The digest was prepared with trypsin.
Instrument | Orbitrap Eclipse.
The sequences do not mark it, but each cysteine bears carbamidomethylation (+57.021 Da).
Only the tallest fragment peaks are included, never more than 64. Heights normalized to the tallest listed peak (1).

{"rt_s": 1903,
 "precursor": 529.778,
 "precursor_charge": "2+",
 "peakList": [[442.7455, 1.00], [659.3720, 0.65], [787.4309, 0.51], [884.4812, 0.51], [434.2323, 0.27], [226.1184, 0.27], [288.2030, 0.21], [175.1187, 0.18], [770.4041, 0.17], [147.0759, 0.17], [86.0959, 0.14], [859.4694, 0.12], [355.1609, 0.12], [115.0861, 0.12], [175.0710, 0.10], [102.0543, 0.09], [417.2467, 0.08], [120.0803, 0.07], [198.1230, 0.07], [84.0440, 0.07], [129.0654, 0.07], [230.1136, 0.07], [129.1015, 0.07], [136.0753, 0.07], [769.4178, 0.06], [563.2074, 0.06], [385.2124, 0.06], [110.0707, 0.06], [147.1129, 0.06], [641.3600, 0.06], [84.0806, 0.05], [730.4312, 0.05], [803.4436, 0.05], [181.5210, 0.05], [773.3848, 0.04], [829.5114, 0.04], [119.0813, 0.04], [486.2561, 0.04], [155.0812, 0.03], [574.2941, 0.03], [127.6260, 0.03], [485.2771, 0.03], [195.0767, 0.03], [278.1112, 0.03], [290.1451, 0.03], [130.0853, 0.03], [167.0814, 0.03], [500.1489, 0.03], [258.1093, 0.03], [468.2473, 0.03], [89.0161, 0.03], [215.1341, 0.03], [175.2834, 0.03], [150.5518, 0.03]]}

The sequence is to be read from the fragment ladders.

With a charge of 2+, the precursor at m/z 529.778 amounts to 1057.541 Da as a neutral molecule.

y ions, from the C-terminus, starting at water plus a proton (19.018):
y1 175.1187: +156.1009 = R
y2 288.2030: +113.0843 = L/I
y3 417.2467: +129.0437 = E
y5 659.3720: +242.1253 = a gap that fits E + L/I, or K + N (order open)
y6 787.4309: +128.0589 = Q
y7 884.4812: +97.0503 = P
MH+ exceeds the last y ion by 174.07, corresponding to tentatively S + S

That gives {174.07}PQ{242.1253}ELR; these steps do not settle the rest. Leu and Ile weigh the same, so both are written L.

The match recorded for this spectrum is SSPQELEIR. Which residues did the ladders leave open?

SS accounts for the 174.07 gap (calc. 174.064).
EL accounts for the 242.1253 gap (calc. 242.127).
Its calculated mass is 1057.540 Da, and the precursor gives 1057.541.

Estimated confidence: 99%
Peak assignments:
y1 +R: 175.1187
y2 +I: 288.2030
y3 +E: 417.2467
y5 +EL: 659.3720
y6 +Q: 787.4309
y7 +P: 884.4812
y7++: 442.7455
y8++ +S: 486.2561
b2 +SS: 175.0710
y5-H2O: 641.3600
y6-H2O: 769.4178
y6-NH3: 770.4041
y6-H2O++: 385.2124
y7-NH3++: 434.2323
a2: 147.0759
internal PQ-CO: 198.1230
internal PQ: 226.1184
internal QE-CO: 230.1136
internal QE: 258.1093
internal PQE: 355.1609
internal PQEL: 468.2473
imm E-H2O: 84.0440
imm L/I: 86.0959
imm E: 102.0543